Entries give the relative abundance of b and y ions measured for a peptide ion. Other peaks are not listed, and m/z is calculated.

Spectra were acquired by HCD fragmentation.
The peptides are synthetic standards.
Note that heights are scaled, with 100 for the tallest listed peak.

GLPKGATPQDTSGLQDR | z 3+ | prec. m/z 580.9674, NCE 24
171.113 26 b2
175.119 7 y1
266.148 2 y4++
268.166 1 b3
290.146 8 y2
338.175 10 y6++
361.713 4 b8++
388.698 15 y7++
396.261 2 b4
418.204 25 y3
425.743 9 b9++
446.212 5 y8++
483.256 16 b10++
510.241 2 y9++
531.289 19 y4
533.780 39 b11++
558.768 67 y10++
577.296 7 b12++
588.310 100 y5
605.807 4 b13++
609.291 6 y11++
625.367 75 b7
662.349 5 b14++
675.342 92 y6
722.420 2 b8
726.378 1 b15++
737.368 3 y14++
776.390 45 y7
785.895 64 y15++
850.478 11 b9
891.417 67 y8
965.505 13 b10
1019.475 6 y9
1066.553 3 b11
1116.528 2 y10
1210.606 2 b13

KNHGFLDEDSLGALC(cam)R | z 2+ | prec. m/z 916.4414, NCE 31
175.119 26 y1
335.150 7 y2
380.204 52 b3
437.226 7 b4
448.234 11 y3
576.292 33 y5
584.294 22 b5
697.378 22 b6
776.408 89 y7
795.372 100 y14++
812.405 26 b7
852.394 44 y15++
891.435 37 y8
1020.478 70 y9
1056.474 22 b9
1135.505 63 y10
1248.589 44 y11
1395.657 33 y12
1452.679 63 y13
1589.738 7 y14

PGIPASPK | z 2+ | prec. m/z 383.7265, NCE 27
147.113 3 y1
155.081 67 b2
244.166 30 y2
250.147 4 y5++
268.166 22 b3
331.198 12 y3
365.218 1 b4
402.235 3 y4
499.287 100 y5
523.287 3 b6
612.372 9 y6
669.393 37 y7

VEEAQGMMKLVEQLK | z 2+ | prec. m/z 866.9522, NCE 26
147.113 28 y1
229.118 47 b2
260.197 30 y2
358.161 32 b3
388.255 33 y3
429.198 25 b4
517.298 44 y4
557.257 17 b5
588.828 3 y10++
614.278 4 b6
616.366 21 y5
652.857 22 y11++
673.328 4 b12++
688.375 73 y12++
729.451 31 y6
737.357 22 b13++
745.319 15 b7
752.897 100 y13++
793.899 12 b14++
817.418 35 y14++
876.359 13 b8
988.586 30 y8
1117.538 18 b10
1119.626 17 y9
1176.648 75 y10
1216.606 26 b11
1304.707 23 y11
1345.649 18 b12
1375.744 12 y12
1473.708 10 b13
1504.786 5 y13
1586.792 4 b14

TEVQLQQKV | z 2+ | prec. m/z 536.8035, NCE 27
118.086 3 y1
231.098 100 b2
246.181 16 y2
330.166 20 b3
374.240 10 y3
421.758 18 y7++
458.225 12 b4
478.264 3 b8++
486.280 4 y8++
502.298 14 y4
571.309 9 b5
615.382 36 y5
699.367 6 b6
743.441 44 y6
827.426 9 b7
842.509 86 y7
971.552 4 y8

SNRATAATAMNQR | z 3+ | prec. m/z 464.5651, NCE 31
175.119 15 y1
274.634 6 y4++
301.156 3 b6++
303.178 8 y2
310.153 2 y5++
336.675 3 b7++
358.183 2 b3
387.199 10 b8++
417.220 54 y3
422.717 2 b9++
429.220 3 b4
488.237 6 b10++
530.268 15 b5
548.261 100 y4
601.305 39 b6
619.298 59 y5
672.342 37 b7
720.346 36 y6
773.390 20 b8
791.383 17 y7
844.427 14 b9

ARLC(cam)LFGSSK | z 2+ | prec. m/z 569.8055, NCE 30
147.113 87 y1
228.146 16 b2
234.145 98 y2
307.676 5 b5++
321.177 36 y3
341.230 3 b3
378.198 60 y4
381.210 7 b6++
409.721 8 b7++
453.237 3 b8++
501.260 22 b4
525.267 35 y5
534.287 3 y9++
614.344 63 b5
638.351 16 y6
761.413 71 b6
798.381 21 y7
818.434 82 b7
905.466 100 b8
911.466 31 y8
992.498 76 b9

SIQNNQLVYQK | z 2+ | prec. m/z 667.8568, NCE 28
147.113 19 y1
201.123 26 b2
275.171 20 y2
329.182 13 b3
438.235 100 y3
443.225 3 b4
537.303 41 y4
557.268 5 b5
567.799 22 y9++
624.341 2 y10++
650.387 26 y5
685.326 5 b6
778.446 14 y6
798.410 5 b7
892.489 26 y7
897.479 2 b8
1006.532 58 y8
1134.590 43 y9

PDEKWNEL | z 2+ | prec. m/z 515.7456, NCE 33
132.102 81 y1
213.087 73 b2
261.145 8 y2
328.656 11 b5++
342.130 63 b3
375.187 9 y3
385.677 9 b6++
450.198 56 b7++
470.225 38 b4
561.267 13 y4
656.304 47 b5
689.362 33 y5
770.347 37 b6
818.404 38 y6
933.431 100 y7

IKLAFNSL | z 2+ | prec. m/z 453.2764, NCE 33
132.102 100 y1
219.134 69 y2
242.186 36 b2
355.270 17 b3
426.307 11 b4
573.376 13 b5
687.419 15 b6
774.451 18 b7
792.461 28 y7